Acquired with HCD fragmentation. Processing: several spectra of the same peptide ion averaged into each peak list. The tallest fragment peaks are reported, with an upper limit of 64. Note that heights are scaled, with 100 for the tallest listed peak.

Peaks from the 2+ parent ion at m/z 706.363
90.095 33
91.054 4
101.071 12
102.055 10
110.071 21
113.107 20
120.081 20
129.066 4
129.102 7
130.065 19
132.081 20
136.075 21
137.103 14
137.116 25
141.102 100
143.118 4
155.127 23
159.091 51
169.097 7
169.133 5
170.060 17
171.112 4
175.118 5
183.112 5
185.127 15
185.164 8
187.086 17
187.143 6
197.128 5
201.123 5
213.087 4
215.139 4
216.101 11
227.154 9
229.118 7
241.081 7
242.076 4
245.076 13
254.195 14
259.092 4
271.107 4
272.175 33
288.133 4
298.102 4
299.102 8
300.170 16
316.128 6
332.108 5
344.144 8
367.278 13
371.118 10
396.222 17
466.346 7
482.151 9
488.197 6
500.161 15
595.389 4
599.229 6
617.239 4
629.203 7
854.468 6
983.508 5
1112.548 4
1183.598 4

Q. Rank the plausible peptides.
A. IWEEGSDEVLVK[Label:13C(6)15N(2)] (0.99)

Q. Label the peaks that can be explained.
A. 102.055 Imm-E; 137.116 y1-H2O; 155.127 y1; 159.091 Imm-W; 254.195 y2; 272.175 a2; 300.170 b2; 332.108 int(SDE); 344.144 int(DEV); 367.278 y3; 466.346 y4; 595.389 y5; 854.468 y8; 983.508 y9; 1112.548 y10

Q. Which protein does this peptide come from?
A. Uncharacterized protein YccJ (yccJ, P0AB14), residues 42 to 53.

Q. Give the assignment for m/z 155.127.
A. The peak at m/z 155.127 is y1: the last residue (K), charge 1+.

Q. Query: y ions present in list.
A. y1, y2, y3, y4, y5, y8, y9 and y10.